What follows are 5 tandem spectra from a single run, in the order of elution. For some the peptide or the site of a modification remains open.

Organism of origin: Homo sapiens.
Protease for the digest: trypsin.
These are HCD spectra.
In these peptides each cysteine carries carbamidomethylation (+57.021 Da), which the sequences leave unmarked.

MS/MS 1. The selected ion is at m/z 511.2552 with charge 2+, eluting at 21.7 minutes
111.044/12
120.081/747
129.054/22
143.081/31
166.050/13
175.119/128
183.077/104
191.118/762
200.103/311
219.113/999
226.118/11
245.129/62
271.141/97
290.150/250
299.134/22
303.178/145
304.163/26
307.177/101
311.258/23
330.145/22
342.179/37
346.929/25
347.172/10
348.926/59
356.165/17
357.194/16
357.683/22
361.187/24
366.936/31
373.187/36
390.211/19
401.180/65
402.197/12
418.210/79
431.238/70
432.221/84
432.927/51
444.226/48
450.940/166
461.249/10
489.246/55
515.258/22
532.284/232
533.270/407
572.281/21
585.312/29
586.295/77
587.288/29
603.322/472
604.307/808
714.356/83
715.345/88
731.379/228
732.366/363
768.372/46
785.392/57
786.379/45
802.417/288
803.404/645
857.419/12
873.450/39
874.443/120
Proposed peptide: FAAQATQ(+0.98)QR, favoured or FAAQATQQ(+0.98)R, outside chance
The site of the modification is ambiguous.
Annotation for the leading candidate: 120.081 imm F, 143.081 internal-AA, 175.119 y1, 191.118 a2, 200.103 internal-AQ, 219.113 b2, 271.141 internal-AAQ, 290.150 b3, 303.178 y2, 342.179 internal-AAQA, 357.683 y6-H2O++, 401.180 b4-NH3, 418.210 b4, 432.221 y3, 461.249 a5, 489.246 b5, 515.258 y4-H2O, 533.270 y4, 572.281 b6-H2O, 586.295 y5-H2O, 604.307 y5, 714.356 y6-H2O, 715.345 y6-NH3, 732.366 y6, 785.392 y7-H2O, 786.379 y7-NH3, 803.404 y7, 857.419 y8-NH3, 874.443 y8

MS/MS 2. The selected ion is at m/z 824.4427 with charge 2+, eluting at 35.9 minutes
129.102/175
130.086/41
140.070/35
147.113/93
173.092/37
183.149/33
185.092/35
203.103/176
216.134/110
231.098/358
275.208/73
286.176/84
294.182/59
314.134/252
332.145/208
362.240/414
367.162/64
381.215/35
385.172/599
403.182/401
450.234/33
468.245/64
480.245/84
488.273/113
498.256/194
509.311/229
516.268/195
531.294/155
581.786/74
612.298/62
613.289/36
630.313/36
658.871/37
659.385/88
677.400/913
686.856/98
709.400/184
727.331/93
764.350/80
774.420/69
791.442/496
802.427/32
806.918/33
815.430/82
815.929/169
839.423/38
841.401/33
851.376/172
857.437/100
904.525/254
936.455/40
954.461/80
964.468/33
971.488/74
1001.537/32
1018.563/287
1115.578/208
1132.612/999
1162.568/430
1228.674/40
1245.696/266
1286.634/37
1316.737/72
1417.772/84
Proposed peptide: TETAINNLNPAFSKK, secure
Modifications: none; Order taken from the database: T1-E2, P10-A11
Annotation: 129.102 y1-H2O, 130.086 y1-NH3, 147.113 y1, 173.092 internal-TA, 203.103 a2, 216.134 internal-SK, 231.098 b2, 275.208 y2, 286.176 internal-TAI, 314.134 b3-H2O, 332.145 b3, 362.240 y3, 385.172 b4-H2O, 403.182 b4, 488.273 a5, 498.256 b5-H2O, 509.311 y4, 516.268 b5, 531.294 internal-PAFSK, 612.298 b6-H2O, 613.289 b6-NH3, 630.313 b6, 658.871 y12++, 659.385 y6-H2O, 677.400 y6, 709.400 y13++, 727.331 b7-NH3, 774.420 y7-NH3, 791.442 y7, 815.430 parent-H2O++, 815.929 parent-NH3++, 839.423 b8-H2O, 857.437 b8, 904.525 y8, 954.461 b9-NH3, 971.488 b9, 1001.537 y9-NH3, 1018.563 y9, 1115.578 y10-NH3, 1132.612 y10, 1228.674 y11-NH3, 1245.696 y11, 1286.634 b12, 1316.737 y12, 1417.772 y13

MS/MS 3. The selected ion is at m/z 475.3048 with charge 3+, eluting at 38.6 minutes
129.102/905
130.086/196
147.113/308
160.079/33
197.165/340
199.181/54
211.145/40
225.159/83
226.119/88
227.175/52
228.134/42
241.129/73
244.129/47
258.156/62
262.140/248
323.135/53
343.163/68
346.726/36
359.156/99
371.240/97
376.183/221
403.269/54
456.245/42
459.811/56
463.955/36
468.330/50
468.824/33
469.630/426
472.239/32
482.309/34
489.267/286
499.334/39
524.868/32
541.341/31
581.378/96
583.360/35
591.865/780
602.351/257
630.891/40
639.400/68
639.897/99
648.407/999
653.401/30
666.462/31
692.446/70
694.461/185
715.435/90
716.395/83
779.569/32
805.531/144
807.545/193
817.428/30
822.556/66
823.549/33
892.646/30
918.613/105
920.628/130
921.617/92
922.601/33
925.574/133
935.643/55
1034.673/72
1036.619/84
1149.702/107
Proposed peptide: KITRPLLLLNDK, secure
Modifications: none; Order taken from the database: P5-L6
Annotation: 129.102 y1-H2O, 130.086 y1-NH3, 147.113 y1, 199.181 internal-LL-CO, 211.145 internal-PL, 225.159 b2-NH3, 227.175 internal-LL, 228.134 internal-LN, 244.129 y2-H2O, 258.156 internal-TR, 262.140 y2, 343.163 internal-LND, 346.726 b6-NH3++, 359.156 y3-NH3, 371.240 internal-ITR, 376.183 y3, 403.269 b7-NH3++, 456.245 internal-LLND, 459.811 b8-NH3++, 469.630 parent-NH3+++, 472.239 y4-NH3, 482.309 b4-NH3, 489.267 y4, 499.334 b4, 524.868 b9++, 541.341 y9++, 591.865 y10++, 602.351 y5, 630.891 b11-NH3++, 639.400 b11++, 639.897 y11-NH3++, 648.407 y11++, 692.446 b6-NH3, 715.435 y6, 805.531 b7-NH3, 822.556 b7, 918.613 b8-NH3, 925.574 y8, 935.643 b8

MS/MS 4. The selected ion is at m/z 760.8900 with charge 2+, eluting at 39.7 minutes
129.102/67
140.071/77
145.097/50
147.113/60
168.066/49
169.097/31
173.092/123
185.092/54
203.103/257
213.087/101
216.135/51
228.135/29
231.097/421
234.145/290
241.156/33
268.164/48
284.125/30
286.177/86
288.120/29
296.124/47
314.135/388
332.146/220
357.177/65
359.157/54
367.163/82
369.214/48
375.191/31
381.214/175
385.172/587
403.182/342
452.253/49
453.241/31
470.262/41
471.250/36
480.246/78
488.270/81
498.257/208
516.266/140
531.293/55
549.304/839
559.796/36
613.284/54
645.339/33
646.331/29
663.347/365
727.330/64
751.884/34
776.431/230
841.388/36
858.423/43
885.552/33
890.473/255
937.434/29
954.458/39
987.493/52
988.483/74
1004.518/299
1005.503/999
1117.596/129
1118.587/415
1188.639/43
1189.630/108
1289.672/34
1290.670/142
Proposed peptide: TETAIN(+0.98)NLNPAFSK, probable
Modifications: deamidation on N6; Order taken from the database: T1-E2
Annotation: 129.102 y1-H2O, 145.097 internal-TA-CO, 147.113 y1, 169.097 internal-PA, 173.092 internal-TA, 203.103 a2, 213.087 b2-H2O, 216.135 y2-H2O, 228.135 internal-NL, 231.097 b2, 234.145 y2, 268.164 internal-TAI-H2O, 286.177 internal-TAI, 314.135 b3-H2O, 332.146 b3, 375.191 a4, 381.214 y3, 385.172 b4-H2O, 403.182 b4, 452.253 y4, 488.270 a5, 498.257 b5-H2O, 516.266 b5, 531.293 y5-H2O, 549.304 y5, 559.796 y10++, 613.284 b6-H2O, 645.339 y6-H2O, 663.347 y6, 727.330 b7-H2O, 751.884 parent-H2O++, 776.431 y7, 841.388 b8-NH3, 858.423 b8, 890.473 y8, 954.458 b9-H2O, 987.493 y9-H2O, 988.483 y9-NH3, 1005.503 y9, 1118.587 y10, 1189.630 y11, 1290.670 y12

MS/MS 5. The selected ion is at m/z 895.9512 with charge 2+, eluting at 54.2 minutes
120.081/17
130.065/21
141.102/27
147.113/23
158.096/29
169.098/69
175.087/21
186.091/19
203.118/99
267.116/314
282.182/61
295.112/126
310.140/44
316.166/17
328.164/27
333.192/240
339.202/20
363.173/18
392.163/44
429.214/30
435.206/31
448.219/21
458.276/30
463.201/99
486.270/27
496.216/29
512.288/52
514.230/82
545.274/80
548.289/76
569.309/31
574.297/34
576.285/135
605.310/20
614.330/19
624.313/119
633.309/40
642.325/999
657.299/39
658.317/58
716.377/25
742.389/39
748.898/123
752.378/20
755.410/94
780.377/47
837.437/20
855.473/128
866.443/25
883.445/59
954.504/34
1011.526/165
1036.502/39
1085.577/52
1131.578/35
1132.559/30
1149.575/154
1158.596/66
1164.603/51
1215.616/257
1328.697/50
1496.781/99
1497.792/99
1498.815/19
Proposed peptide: M(+15.99)FPALGFGAQLPPDWK, secure
Modifications: oxidation on M1; Order taken from the database: M1-F2, A9-Q10
Annotation: 120.081 imm F, 141.102 internal-PA-CO, 147.113 y1, 169.098 internal-PA, 267.116 a2, 282.182 internal-PAL, 295.112 b2, 310.140 internal-PPD, 316.166 y2-NH3, 328.164 b3-CH4SO, 333.192 y2, 339.202 internal-QLP, 392.163 b3, 435.206 a4, 448.219 y3, 463.201 b4, 486.270 internal-PALGF, 496.216 internal-PPDW, 512.288 b5-CH4SO, 545.274 y4, 548.289 a5, 569.309 b6-CH4SO, 576.285 b5, 605.310 a6, 624.313 y5-H2O, 633.309 b6, 642.325 y5, 716.377 b7-CH4SO, 748.898 y14++, 752.378 a7, 755.410 y6, 780.377 b7, 866.443 y7-NH3, 954.504 y8, 1011.526 y9, 1036.502 b10, 1085.577 b11-CH4SO, 1132.559 b11-NH3, 1149.575 b11, 1158.596 y10, 1215.616 y11, 1328.697 y12, 1496.781 y14, 1497.792 y14 isotope